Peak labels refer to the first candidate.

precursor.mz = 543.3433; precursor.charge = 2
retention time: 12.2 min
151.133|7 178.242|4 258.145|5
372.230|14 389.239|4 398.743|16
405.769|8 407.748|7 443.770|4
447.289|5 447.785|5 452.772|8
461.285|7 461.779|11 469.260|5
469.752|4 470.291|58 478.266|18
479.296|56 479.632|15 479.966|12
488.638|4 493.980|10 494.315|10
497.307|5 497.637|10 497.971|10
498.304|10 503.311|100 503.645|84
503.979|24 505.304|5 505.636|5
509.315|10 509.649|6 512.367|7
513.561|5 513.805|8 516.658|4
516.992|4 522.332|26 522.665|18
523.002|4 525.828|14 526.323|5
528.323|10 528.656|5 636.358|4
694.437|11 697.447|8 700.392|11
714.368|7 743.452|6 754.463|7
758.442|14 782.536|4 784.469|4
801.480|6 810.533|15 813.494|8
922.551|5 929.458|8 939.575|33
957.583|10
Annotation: 389.239 (y3), 801.480 (y7), 957.583 (y8), 479.296 (y8++), 512.367 (b4), 697.447 (b6), 810.533 (b7), 405.769 (b7++), 939.575 (b8), 470.291 (b8++), 258.145 (y2-H2O), 922.551 (b8-NH3), 461.285 (b8-H2O++), 461.779 (b8-NH3++), 782.536 (a7)
Proposed peptide: KRVKANLEK
Probability correct: 0.99
Modified residues: none
Elemental formula: C47H88N16O13
Theoretical neutral mass: 1084.6717 Da
Share of listed intensity explained: 28%
Cleavages seen: 6 of 8
Taxon: Homo sapiens

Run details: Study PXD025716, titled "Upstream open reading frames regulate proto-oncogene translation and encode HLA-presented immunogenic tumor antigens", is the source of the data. Sample origin: Homo sapiens. Immunopeptidome study searching for HLA class I ligands derived from upstream open reading frames (uORFs) in malignant and benign tissues to find tumor-associated antigens. This deposit holds only benign CD34-enriched hematopoietic progenitor cells from five donors, each measured in 3 to 5 technical replicate injections. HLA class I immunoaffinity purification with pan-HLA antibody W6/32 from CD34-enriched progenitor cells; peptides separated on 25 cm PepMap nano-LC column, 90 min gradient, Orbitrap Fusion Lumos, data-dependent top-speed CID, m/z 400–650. Recorded for this sample: material: CD34-enriched hematopoietic progenitor cells from mobilized blood; clinical group: benign (no hematological malignancy); extract: HLA class I peptides (W6/32 immunoaffinity); method: nano-LC-MS/MS, Orbitrap Fusion Lumos, CID, positive. The analysis was done without digesting the sample with a protease. The peptide ions were fragmented by CID.